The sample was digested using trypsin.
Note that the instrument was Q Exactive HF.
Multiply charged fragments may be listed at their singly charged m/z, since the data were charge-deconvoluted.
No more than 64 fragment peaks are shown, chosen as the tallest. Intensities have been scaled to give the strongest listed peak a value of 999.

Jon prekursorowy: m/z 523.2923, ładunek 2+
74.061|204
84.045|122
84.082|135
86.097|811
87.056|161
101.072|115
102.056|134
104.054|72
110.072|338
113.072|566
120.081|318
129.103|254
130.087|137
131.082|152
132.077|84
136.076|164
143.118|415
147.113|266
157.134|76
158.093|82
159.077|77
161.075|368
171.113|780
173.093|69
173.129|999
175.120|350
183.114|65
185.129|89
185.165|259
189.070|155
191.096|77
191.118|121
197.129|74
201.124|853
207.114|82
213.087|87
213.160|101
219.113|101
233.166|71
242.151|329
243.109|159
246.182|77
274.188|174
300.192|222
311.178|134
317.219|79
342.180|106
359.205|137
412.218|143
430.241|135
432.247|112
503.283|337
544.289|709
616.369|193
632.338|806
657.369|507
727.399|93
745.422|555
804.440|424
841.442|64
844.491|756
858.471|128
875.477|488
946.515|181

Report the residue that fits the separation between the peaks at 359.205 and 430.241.
Gap: 71.036 | Match: alanine (A) | Residue mass: 71.037

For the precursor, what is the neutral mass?
Applying (m/z − 1.00728) × 2 yields 1044.570 Da.

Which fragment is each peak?
mz,ion
86.097,imm(L/I)
87.056,imm(N)
120.081,imm(F)
143.118,a2
158.093,y1-NH3
171.113,b2
175.120,y1
242.151,b3
342.180,y3-NH3
359.205,y3
430.241,y4
544.289,y5
657.369,y6
804.440,y7
875.477,y8
946.515,y9

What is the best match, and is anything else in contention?
VAAFINAPSR
Confidence in the match: 0.99
Other candidates: none in contention